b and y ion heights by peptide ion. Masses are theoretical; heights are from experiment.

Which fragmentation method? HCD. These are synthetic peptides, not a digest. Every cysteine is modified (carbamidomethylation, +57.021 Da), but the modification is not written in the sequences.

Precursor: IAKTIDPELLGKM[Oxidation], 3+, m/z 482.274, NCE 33
166.053[31] (y1)
185.128[18] (b2)
232.631[5] (y4++)
289.173[4] (y5++)
294.148[26] (y2)
313.223[7] (b3)
321.695[10] (b6++)
351.170[100] (y3)
370.221[19] (b7++)
402.220[26] (y7++)
414.271[14] (b4)
434.742[6] (b8++)
464.254[86] (y4)
491.284[1] (b9++)
527.355[12] (b5)
577.338[49] (y5)
630.847[4] (y11++)
642.382[54] (b6)
666.366[6] (y12++)
706.380[8] (y6)
739.435[8] (b7)
803.433[14] (y7)
868.477[41] (b8)
918.460[2] (y8)
981.562[8] (b9)
1031.544[1] (y9)
1132.592[2] (y10)

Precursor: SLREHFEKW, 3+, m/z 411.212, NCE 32
179.116[1] (b3++)
201.123[5] (b2)
205.097[23] (y1)
305.155[2] (y4++)
312.167[44] (b5++)
333.192[31] (y2)
357.224[19] (b3)
373.685[3] (y5++)
385.701[24] (b6++)
450.222[30] (b7++)
462.235[13] (y3)
486.267[26] (b4)
514.270[15] (b8++)
516.257[7] (y7++)
572.799[4] (y8++)
609.303[11] (y4)
623.326[100] (b5)
770.394[14] (b6)
899.437[22] (b7)

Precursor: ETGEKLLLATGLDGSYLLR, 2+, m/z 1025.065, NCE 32
175.119[18] (y1)
231.098[4] (b2)
288.119[7] (b3)
288.203[4] (y2)
401.287[3] (y3)
417.162[12] (b4)
545.257[14] (b5)
564.350[3] (y4)
651.382[2] (y5)
658.341[42] (b6)
708.404[71] (y6)
771.425[30] (b7)
816.988[6] (y15++)
823.431[12] (y7)
884.509[15] (b8)
910.020[2] (y17++)
936.515[7] (y8)
955.546[8] (b9)
960.544[2] (y18++)
993.536[38] (y9)
1056.594[2] (b10)
1094.584[60] (y10)
1165.621[100] (y11)
1278.705[80] (y12)
1341.726[2] (b13)
1391.789[65] (y13)
1504.873[33] (y14)
1632.968[5] (y15)

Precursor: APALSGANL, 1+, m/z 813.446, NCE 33
132.102[1] (y1)
169.097[67] (b2)
240.134[100] (b3)
246.145[15] (y2)
317.182[2] (y3)
353.218[32] (b4)
374.203[2] (y4)
440.250[17] (b5)
461.235[9] (y5)
497.272[26] (b6)
568.309[18] (b7)
574.320[6] (y6)
645.357[1] (y7)
682.352[9] (b8)
742.409[8] (y8)

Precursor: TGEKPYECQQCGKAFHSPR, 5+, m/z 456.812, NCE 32
159.076[56] (b2)
175.119[22] (y1)
180.106[3] (y3++)
248.635[23] (y4++)
272.172[45] (y2)
288.119[6] (b3)
322.169[7] (y5++)
338.669[6] (b6++)
353.843[6] (y9+++)
357.688[15] (y6++)
359.204[84] (y3)
403.190[5] (b7++)
416.214[7] (b4)
421.735[8] (y7++)
439.216[8] (y11+++)
450.246[42] (y8++)
483.205[4] (b8++)
492.559[28] (y12+++)
496.263[49] (y4)
513.267[5] (b5)
530.261[100] (y9++)
535.573[4] (y13+++)
589.928[8] (y14+++)
594.291[27] (y10++)
622.279[95] (y15+++)
643.331[31] (y5)
658.320[19] (y11++)
664.977[18] (y16+++)
676.330[12] (b6)
714.368[41] (y6)
738.335[24] (y12++)
802.856[21] (y13++)
805.373[11] (b7)
819.356[4] (b14++)
884.388[18] (y14++)
899.485[11] (y8)
1059.515[4] (y9)

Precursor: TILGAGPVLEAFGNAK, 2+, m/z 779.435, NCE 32
147.113[4] (y1)
215.139[100] (b2)
218.150[5] (y2)
328.223[9] (b3)
332.193[6] (y3)
385.245[10] (b4)
389.214[22] (y4)
456.282[3] (b5)
513.303[2] (b6)
523.287[21] (y10++)
536.283[27] (y5)
551.798[7] (y11++)
587.317[2] (y12++)
607.320[40] (y6)
615.828[3] (y13++)
672.370[7] (y14++)
709.424[1] (b8)
736.362[40] (y7)
849.446[46] (y8)
948.515[8] (y9)
1045.568[53] (y10)
1102.589[63] (y11)
1173.626[17] (y12)
1230.648[50] (y13)
1343.732[29] (y14)

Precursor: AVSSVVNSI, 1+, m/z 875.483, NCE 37
132.102[1] (y1)
171.113[100] (b2)
219.134[11] (y2)
258.145[27] (b3)
333.177[4] (y3)
345.177[34] (b4)
444.245[16] (b5)
543.314[1] (b6)